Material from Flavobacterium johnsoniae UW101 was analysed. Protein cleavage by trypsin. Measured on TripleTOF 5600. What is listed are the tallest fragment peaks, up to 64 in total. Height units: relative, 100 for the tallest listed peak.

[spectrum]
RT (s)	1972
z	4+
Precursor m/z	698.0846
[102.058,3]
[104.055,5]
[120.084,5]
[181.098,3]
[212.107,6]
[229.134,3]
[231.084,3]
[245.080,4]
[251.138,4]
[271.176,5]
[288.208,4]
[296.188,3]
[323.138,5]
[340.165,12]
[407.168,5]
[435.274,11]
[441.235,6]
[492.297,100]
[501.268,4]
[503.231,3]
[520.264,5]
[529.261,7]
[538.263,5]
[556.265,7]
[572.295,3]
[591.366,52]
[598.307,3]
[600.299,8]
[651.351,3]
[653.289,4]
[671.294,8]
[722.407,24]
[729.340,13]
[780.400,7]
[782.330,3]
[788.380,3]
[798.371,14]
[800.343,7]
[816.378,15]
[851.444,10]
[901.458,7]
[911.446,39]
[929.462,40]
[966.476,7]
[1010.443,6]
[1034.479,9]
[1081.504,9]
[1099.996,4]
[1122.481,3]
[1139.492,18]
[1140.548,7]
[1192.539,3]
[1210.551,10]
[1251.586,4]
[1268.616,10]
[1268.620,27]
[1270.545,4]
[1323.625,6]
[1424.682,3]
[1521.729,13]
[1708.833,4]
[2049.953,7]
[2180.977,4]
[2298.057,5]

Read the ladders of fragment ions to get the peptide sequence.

The 4+ precursor ion, m/z 698.0846, has neutral mass 2788.309 Da.

Here is the y series, read from the C-terminus and starting from water plus a proton (19.018):
y2 288.208: +269.190 = possibly L/I + R (order not shown)
y3 435.274: +147.066 = F
y4 492.297: +57.023 = G
y5 591.366: +99.069 = V
y6 722.407: +131.041 = M
y7 851.444: +129.037 = E
y8 966.476: +115.032 = D
y9 1081.504: +115.028 = D
y10 1210.551: +129.047 = E
y11 1323.625: +113.074 = L/I
y12 1424.682: +101.057 = T
y13 1521.729: +97.047 = P
End of the y ladder to MH+: 1267.59 = an open gap

With a proton (1.007) as the starting point, the b ladder from the N-terminus reads:
b 529.261: +528.254 = an open gap
b 600.299: +71.038 = A
b 729.340: +129.041 = E
b 816.378: +87.038 = S
b 929.462: +113.084 = L/I
b 1140.548: +211.086 = possibly N + P (order not shown)
b 1268.616: +128.068 = Q
b 1708.833: +440.217 = an open gap
b 2298.057: +589.224 = an open gap

Sequence with mass gaps: [528.254 Da]AESL[211.086 Da]QPTLEDDEMVGF[269.190 Da]. Leu and Ile weigh the same, so both are written L.

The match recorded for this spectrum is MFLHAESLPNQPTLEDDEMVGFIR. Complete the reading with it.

- MFLH: calculated 528.252, observed 528.254
- PN: calculated 211.096, observed 211.086
- IR: calculated 269.185, observed 269.190
Its calculated mass is 2788.320 Da, and the precursor gives 2788.309.

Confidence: 99%
Matched peaks: imm E (102.058) | imm M (104.055) | imm F (120.084) | PN internal (212.107) | ED internal (245.080) | y2-NH3 (271.176) | y2 (288.208) | y5 2+ (296.188) | PNQ internal (340.165) | y3 (435.274) | PTLE internal (441.235) | y4 (492.297) | a4 (501.268) | b4 (529.261) | PNQPT internal (538.263) | PTLED internal (556.265) | y5 (591.366) | b5 (600.299) | PNQPTL internal (651.351) | PTLEDD internal (671.294) | y6 (722.407) | b6 (729.340) | a7 (788.380) | b7-H2O (798.371) | b7 (816.378) | y7 (851.444) | a8 (901.458) | b8-H2O (911.446) | b8 (929.462) | y8 (966.476) | b18 2+ (1034.479) | y9 (1081.504) | b19 2+ (1099.996) | b10 (1140.548) | y10-H2O (1192.539) | y10 (1210.551) | b22 2+ (1251.586) | b11 (1268.616) | y11 (1323.625) | y12 (1424.682) | y13 (1521.729) | b15 (1708.833) | b18-H2O (2049.953) | b19-H2O (2180.977) | b20 (2298.057)